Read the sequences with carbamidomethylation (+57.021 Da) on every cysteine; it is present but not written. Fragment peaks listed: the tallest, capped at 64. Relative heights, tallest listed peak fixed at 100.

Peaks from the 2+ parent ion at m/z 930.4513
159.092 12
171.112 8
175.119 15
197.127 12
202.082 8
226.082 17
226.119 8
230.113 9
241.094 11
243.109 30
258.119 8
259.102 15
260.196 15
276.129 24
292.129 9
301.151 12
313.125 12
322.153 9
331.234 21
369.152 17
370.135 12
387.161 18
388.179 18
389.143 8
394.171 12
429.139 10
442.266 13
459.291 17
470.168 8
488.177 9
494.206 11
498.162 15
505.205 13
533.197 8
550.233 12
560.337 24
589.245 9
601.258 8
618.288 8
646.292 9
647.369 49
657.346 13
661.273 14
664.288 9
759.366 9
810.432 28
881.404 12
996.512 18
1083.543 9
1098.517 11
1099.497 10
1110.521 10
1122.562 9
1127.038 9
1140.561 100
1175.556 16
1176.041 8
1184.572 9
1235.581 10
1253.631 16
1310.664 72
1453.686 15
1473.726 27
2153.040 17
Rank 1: GSNQYGIGSWYSTQALK 0.99
Theoretical neutral mass: 1858.8850 Da
Mass error: +1.6 ppm
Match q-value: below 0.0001
Observed mass: 1858.888 Da
Identified fragments:
159.092 12 imm W
171.112 8 internal-GI
175.119 15 unknown
197.127 12 unknown
202.082 8 internal-SN
226.082 17 unknown
226.119 8 unknown
230.113 9 internal-TQ
241.094 11 b3-H2O
243.109 30 internal-NQ
258.119 8 unknown
259.102 15 b3
260.196 15 y2
276.129 24 unknown
292.129 9 internal-QY
301.151 12 internal-TQA
313.125 12 unknown
322.153 9 unknown
331.234 21 y3
369.152 17 b4-H2O
370.135 12 b4-NH3
387.161 18 b4
388.179 18 internal-STQA
389.143 8 unknown
394.171 12 unknown
429.139 10 unknown
442.266 13 y4-NH3
459.291 17 y4
470.168 8 unknown
488.177 9 unknown
494.206 11 unknown
498.162 15 unknown
505.205 13 unknown
533.197 8 b5-NH3
550.233 12 unknown
560.337 24 y5
589.245 9 unknown
601.258 8 unknown
618.288 8 unknown
646.292 9 unknown
647.369 49 y6
657.346 13 unknown
661.273 14 unknown
664.288 9 unknown
759.366 9 unknown
810.432 28 y7
881.404 12 unknown
996.512 18 y8
1083.543 9 y9
1098.517 11 unknown
1099.497 10 unknown
1110.521 10 unknown
1122.562 9 y10-H2O
1127.038 9 unknown
1140.561 100 y10
1175.556 16 unknown
1176.041 8 unknown
1184.572 9 unknown
1235.581 10 unknown
1253.631 16 unknown
1310.664 72 y12
1453.686 15 unknown
1473.726 27 y13
2153.040 17 unknown

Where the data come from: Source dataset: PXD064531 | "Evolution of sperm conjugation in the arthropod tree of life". The sample: organism: Cuerna striata; material: spermatostyles (pooled from several males); extract: SDS-PAGE gel slice, in-gel tryptic digest; fraction: gel slice 2. Enzymatic digestion was performed using trypsin. Spectra from Orbitrap Fusion Lumos.